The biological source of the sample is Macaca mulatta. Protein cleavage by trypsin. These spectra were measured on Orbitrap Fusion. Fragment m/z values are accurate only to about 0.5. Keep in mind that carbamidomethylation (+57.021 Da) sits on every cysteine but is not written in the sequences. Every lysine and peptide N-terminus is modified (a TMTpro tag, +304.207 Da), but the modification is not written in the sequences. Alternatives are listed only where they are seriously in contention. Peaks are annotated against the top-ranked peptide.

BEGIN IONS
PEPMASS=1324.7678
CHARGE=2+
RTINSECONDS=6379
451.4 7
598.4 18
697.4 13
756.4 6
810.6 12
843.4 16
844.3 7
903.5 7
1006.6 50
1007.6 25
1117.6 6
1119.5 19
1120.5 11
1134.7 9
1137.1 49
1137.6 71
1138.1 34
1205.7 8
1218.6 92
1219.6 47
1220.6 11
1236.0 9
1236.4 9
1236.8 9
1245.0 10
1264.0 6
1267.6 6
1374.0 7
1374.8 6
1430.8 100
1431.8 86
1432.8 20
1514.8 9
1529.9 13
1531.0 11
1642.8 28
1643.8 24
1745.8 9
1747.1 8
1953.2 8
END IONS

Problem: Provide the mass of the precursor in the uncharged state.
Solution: Taking the proton mass 1.00728 off the m/z and then multiplying by 2 gives 2647.521 Da.

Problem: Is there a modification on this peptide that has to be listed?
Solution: No reportable modification.

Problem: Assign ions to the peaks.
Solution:
m/z 451.4: y1
m/z 598.4: y2
m/z 697.4: y3
m/z 756.4: b5
m/z 810.6: y4
m/z 903.5: b6
m/z 1006.6: y6
m/z 1007.6: y6+i
m/z 1117.6: y7-NH3
m/z 1119.5: b8
m/z 1120.5: b8+i
m/z 1134.7: y7
m/z 1137.6: y18^2
m/z 1205.7: y8
m/z 1218.6: b9
m/z 1219.6: b9+i
m/z 1430.8: y10
m/z 1431.8: y10+i
m/z 1514.8: b12
m/z 1529.9: y11
m/z 1531.0: y11+i
m/z 1642.8: b13
m/z 1643.8: b13+i
m/z 1745.8: y13

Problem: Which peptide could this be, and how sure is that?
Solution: APPSVFSEVPQAQPVLVFK, 0.99